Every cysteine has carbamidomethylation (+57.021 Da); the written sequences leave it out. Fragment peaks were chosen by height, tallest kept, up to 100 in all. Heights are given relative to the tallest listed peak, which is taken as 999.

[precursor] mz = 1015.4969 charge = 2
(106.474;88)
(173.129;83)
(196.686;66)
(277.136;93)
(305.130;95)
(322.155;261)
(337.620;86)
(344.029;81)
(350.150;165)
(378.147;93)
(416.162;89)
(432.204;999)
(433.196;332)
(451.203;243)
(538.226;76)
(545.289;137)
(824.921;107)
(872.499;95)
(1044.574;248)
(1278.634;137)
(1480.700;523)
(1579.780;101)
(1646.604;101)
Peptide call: WYTVN(deam)SAYGDTIIIPCR
Certainty: 90%
Other candidates: none in contention
Modified residues: deamidation on N5; Formula: C92H136N22O28S; Monoisotopic mass: 2028.9615 Da; Mass error: +8.7 ppm; Protein's organism: Homo sapiens; Neutral mass: 2028.979 Da
Interpreted peaks: 432.204 (y3), 545.289 (y4), 872.499 (y7), 1278.634 (y11), 1480.700 (y13), 1579.780 (y14), 350.150 (b2), 451.203 (b3), 322.155 (a2)

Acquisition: The sample comes from Homo sapiens. For these spectra the fragmentation method was HCD.